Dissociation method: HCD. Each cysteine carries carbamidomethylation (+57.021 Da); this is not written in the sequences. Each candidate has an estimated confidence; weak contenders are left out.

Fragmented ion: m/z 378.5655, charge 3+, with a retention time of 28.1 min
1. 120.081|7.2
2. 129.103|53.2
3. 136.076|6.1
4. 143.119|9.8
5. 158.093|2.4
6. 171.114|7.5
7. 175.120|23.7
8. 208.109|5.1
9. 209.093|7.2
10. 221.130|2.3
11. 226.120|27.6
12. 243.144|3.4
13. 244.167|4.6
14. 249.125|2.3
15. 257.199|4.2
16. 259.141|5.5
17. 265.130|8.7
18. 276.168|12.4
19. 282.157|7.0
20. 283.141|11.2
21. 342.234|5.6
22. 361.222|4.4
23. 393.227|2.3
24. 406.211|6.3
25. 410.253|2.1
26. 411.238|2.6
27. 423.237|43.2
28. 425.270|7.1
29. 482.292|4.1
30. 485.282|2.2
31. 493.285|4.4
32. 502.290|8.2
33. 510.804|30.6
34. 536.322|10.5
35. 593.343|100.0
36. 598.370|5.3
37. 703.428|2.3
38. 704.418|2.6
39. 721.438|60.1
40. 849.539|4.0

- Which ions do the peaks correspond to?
  175.120  y1 +R
276.168  y2 +T
423.237  y3 +F
536.322  y4 +I
593.343  y5 +G
721.438  y6 +K
361.222  y6^2
849.539  y7 +K
425.270  y7^2
482.292  y8^2 +N
510.804  y9^2 +G
171.114  b2 +LG
598.370  b6
158.093  y1-NH3
259.141  y2-NH3
406.211  y3-NH3
703.428  y6-H2O
704.418  y6-NH3
502.290  y9-NH3^2
143.119  a2
221.130  int FT-CO
243.144  int NK
249.125  int FT
257.199  int KK
120.081  immonium F

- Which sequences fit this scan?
  LGNKKGIFTR
Est. probability: 99%

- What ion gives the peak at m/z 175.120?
  m/z 175.120 is identified as y1, representing the last residue (R), charge 1+.

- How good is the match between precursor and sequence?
  Using the theoretical m/z of 378.5645, one obtains an error of +2.6 ppm.

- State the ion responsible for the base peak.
  What appears at m/z 593.343 is y5, namely the last 5 residues (GIFTR), charge 1+.

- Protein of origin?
  Beta-glucuronidase (GUSB, P08236), residues 602 to 611.